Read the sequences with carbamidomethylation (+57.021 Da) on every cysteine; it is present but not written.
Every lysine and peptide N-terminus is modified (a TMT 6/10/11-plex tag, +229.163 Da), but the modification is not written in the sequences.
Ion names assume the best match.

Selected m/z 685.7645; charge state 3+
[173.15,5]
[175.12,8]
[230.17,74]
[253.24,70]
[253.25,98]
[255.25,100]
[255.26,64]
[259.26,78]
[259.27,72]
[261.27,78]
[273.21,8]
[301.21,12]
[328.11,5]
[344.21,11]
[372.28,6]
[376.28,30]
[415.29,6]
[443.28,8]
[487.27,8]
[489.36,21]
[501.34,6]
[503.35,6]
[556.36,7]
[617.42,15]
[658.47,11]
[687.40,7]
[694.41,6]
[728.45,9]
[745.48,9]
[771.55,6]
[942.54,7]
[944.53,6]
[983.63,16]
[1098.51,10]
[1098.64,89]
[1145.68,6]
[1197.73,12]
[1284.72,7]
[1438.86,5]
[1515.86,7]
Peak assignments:
y(1) +K: 376.28
y(2) +L: 489.36
y(3) +Q: 617.42
y(4) +Q: 745.48
b(1) +A: 301.21
b(2) +K: 658.47
b(3) +I: 771.55
b(5) +PD: 983.63
b(7) +DV: 1197.73
b(9) +LQ: 1438.86
y(4)-NH3: 728.45
a(1): 273.21
PDD internal: 328.11
cleaved tag: 230.17
Suggested sequence: AKIPDDVLQQLK (confidence 99%)
Calculated mass: 2054.2708 Da
Intensity explained: 23%
Bonds covered: 9 of 11
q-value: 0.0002
From protein: Acyl-CoA dehydrogenase family member 9 (MGAL_10B005387, A0A8B6GUY1)
Position in protein: 119-130
Organism: Mytilus galloprovincialis
Neutral mass: 2054.272 Da

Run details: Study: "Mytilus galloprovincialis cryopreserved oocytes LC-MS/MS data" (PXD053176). Sample from Mytilus galloprovincialis. Experimental condition: material: oocytes; multiplexed conditions: seawater control, DMSO 1.5 M, ethylene glycol 1.5 M, each cryoprotectant with flash freezing or monitored slow freezing; fraction: 6. Proteins were digested with trypsin. The measurements were made on LTQ Orbitrap Elite.